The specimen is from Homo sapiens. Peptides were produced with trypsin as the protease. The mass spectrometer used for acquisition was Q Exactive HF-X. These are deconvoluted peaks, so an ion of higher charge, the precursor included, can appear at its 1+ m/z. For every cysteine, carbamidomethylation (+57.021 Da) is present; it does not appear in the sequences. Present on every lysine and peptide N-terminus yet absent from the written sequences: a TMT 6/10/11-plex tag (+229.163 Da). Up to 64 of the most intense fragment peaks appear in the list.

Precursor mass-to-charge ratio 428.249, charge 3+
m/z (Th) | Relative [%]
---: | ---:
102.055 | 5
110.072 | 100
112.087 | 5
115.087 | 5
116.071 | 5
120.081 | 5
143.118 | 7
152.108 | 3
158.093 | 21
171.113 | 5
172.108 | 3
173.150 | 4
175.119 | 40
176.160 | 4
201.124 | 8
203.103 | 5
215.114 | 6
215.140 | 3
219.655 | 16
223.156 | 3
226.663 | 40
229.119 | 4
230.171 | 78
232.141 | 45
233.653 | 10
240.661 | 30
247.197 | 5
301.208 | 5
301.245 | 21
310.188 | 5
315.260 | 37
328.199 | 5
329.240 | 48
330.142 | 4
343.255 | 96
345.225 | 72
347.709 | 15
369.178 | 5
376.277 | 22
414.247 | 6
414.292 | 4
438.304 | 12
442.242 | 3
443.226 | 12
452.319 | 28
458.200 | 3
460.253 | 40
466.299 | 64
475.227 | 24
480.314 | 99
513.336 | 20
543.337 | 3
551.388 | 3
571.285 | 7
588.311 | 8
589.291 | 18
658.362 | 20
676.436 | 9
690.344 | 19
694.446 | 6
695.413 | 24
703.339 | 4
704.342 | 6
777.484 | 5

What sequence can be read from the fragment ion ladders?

For precursor m/z 428.249 and charge 3+: neutral mass 1281.725 Da.

y ions read from the C-terminal end; the starting point is water plus a proton (19.018):
y1 175.119: +156.101 = R
y3 345.225: +170.106 = a gap that could be A + V, or G + L/I
y4 460.253: +115.028 = a gap consistent with D
y5 589.291: +129.038 = E
y6 690.344: +101.053 = T
The gap from the last y ion to the whole peptide (MH+) is 592.39, which corresponds to a gap, left open

b ions in order from the N-terminus, measured from a proton (1.007):
b1 343.255: +342.248 = L/I with the terminal +229.16
b2 480.314: +137.059 = H
b4 694.446: +214.132 = a gap that could be L/I + T

From b 480.314, y 690.344 and the neutral mass: 113.08 = L/I

Partial sequence: LHLTE[gap 115.028][gap 170.106]R. I and L are not distinguished.

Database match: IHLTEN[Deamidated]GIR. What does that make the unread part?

N[Deamidated] accounts for the 115.028 gap (calc. 115.027).
GI accounts for the 170.106 gap (calc. 170.106).
Calculated mass 1281.724 Da; observed 1281.725 Da.

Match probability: 98%
Fragment annotation:
mz,ion
110.07,imm. H
480.31,b2
343.26,b1
230.17,whole tag
345.23,y3
175.12,y1
460.25,y4
315.26,a1
240.66,b2++
452.32,a2
158.09,y1-NH3
690.34,y6
589.29,y5
443.23,y4-NH3
676.44,b4-H2O
143.12,internal GI-CO
571.29,y5-H2O
694.45,b4
112.09,imm. R-NH3
171.11,internal GI
102.06,imm. E
328.20,y3-NH3
442.24,y4-H2O
215.14,internal LT